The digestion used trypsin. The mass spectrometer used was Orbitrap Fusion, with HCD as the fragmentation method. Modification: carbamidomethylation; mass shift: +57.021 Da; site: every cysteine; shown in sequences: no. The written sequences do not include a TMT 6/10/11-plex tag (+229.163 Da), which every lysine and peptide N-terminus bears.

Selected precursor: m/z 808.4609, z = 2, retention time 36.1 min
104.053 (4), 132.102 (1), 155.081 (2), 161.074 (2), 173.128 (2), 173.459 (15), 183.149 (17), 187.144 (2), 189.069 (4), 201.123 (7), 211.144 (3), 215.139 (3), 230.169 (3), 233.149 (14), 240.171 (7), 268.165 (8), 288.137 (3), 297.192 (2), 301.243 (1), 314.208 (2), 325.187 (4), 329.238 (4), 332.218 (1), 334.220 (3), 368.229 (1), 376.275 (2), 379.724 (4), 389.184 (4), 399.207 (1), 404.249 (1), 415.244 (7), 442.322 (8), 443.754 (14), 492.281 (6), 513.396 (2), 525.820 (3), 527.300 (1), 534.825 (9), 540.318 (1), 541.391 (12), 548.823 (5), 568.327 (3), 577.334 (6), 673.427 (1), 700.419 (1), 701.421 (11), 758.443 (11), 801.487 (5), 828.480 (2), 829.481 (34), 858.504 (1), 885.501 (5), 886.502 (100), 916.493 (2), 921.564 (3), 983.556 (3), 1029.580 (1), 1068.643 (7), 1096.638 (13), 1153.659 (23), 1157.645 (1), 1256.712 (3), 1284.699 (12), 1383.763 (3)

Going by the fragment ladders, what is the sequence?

The precursor ion (m/z 808.4609, charge 2+) has a neutral mass of 1614.907 Da.

y ladder as read from the C-terminus, with water plus a proton (19.018) as the base:
y1 132.102: +113.084 = L/I
y2 233.149: +101.047 = T
y3 332.218: +99.069 = V
Gap between the last y ion and the whole peptide (MH+): 1283.70 = residues not identified by this step

From the N-terminus, the b series, with one proton (1.007) as its origin:
b1 329.238: +328.231 = V with the terminal +229.16
b2 442.322: +113.084 = L/I
b3 541.391: +99.069 = V
b4 701.421: +160.030 = C(+57.02)
b5 758.443: +57.022 = G
b6 829.481: +71.038 = A
b7 886.502: +57.021 = G
b8 983.556: +97.054 = P
b9 1096.638: +113.082 = L/I
b10 1153.659: +57.021 = G
b11 1284.699: +131.040 = M
b12 1383.763: +99.064 = V
What is left from the last b ion to MH+ less water: 214.14 = a gap consistent with L/I + T

The peptide that matches is VLVCGAGPIGMVTL, with a calculated mass of 1614.904 Da. Note that the steps do not separate L from I.

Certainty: confident, 99%
Peak assignments:
y1	132.102
y2	233.149
y3	332.218
b1	329.238
b2	442.322
b3	541.391
b4	701.421
b5	758.443
b6	829.481
b7	886.502
b8	983.556
b9	1096.638
b10	1153.659
b11	1284.699
b12	1383.763
y2-H2O	215.139
y3-H2O	314.208
a1	301.243
a3	513.396
a4	673.427
a6	801.487
a7	858.504
a9	1068.643
a11	1256.712
internal GP	155.081
internal GM-CO	161.074
internal VT-CO	173.128
internal PI-CO	183.149
internal GM	189.069
internal VT	201.123
internal PI	211.144
internal GPI	268.165
internal GMV	288.137
internal GPIG	325.187
internal GMVT	389.184
internal PIGM	399.207
imm M	104.053
whole tag	230.169